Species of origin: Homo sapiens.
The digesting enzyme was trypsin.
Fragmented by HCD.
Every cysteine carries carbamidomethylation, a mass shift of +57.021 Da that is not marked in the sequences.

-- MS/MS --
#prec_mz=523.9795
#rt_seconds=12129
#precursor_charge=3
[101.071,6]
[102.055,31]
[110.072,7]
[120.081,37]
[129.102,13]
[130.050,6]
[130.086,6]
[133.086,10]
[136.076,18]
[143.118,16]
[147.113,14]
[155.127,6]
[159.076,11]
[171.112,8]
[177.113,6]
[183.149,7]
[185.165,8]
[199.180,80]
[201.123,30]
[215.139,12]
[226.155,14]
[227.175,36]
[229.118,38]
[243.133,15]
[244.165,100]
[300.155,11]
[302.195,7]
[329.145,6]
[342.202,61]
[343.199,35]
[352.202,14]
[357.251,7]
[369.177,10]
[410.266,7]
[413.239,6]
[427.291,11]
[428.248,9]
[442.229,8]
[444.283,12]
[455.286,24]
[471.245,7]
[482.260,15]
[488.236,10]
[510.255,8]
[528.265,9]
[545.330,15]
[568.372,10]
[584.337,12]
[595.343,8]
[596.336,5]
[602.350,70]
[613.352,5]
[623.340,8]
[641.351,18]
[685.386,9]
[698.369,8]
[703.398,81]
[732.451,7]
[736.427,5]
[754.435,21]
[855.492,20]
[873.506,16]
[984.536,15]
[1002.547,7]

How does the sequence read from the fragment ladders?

The precursor is at m/z 523.9795, its charge is 3+, and its neutral mass is 1568.917 Da.

Beginning at water plus a proton (19.018), read the y ions from the C-terminus:
y1 147.113: +128.095 = K
y2 244.165: +97.052 = P
y3 357.251: +113.086 = L/I
y4 444.283: +87.032 = S
y5 545.330: +101.047 = T
y6 602.350: +57.020 = G
y7 703.398: +101.048 = T
y9 873.506: +170.108 = maybe A + V, or G + L/I; order not shown
y10 1002.547: +129.041 = E
Last y -> MH+ (whole peptide): 567.38 = an open gap

b series, read from the N-terminus, starting from a proton (1.007):
b2 227.175: +226.168 = tentatively L/I + L/I
b3 342.202: +115.027 = D
b4 455.286: +113.084 = L/I
b5 568.372: +113.086 = L/I
b 754.435: +186.063 = maybe W, or A + D, or E + G; order not shown

Between the cleavages of b 754.435 and y 873.506, by the precursor mass: 57.01 = G
Between the cleavages of b 754.435 and y 703.398, by the precursor mass: 113.10 = L/I

Partial sequence: <226.168>DLLEGLTGTSLPK. I and L are not distinguished.

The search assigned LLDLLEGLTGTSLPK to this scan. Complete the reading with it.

The gap of 226.168 is LL, calculated 226.168.
Calculated mass 1568.903 Da; observed 1568.917 Da.

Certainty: very strong
Peaks accounted for:
102.055	imm(E)
129.102	y1-H2O
130.086	y1-NH3
143.118	int GL-CO
147.113	y1
159.076	int TG
171.112	int GL
199.180	a2
201.123	int SL
215.139	int LT
226.155	y2-H2O
227.175	b2
229.118	int LD
243.133	int LE
244.165	y2
300.155	int LEG
342.202	b3
343.199	y7-H2O++
352.202	y7++
357.251	y3
413.239	int LLEG
427.291	a4
428.248	y9-H2O++
444.283	y4
455.286	b4
471.245	int DLLE
545.330	y5
568.372	b5
584.337	y6-H2O
602.350	y6
685.386	y7-H2O
703.398	y7
736.427	b7-H2O
754.435	b7
855.492	y9-H2O
873.506	y9
984.536	y10-H2O
1002.547	y10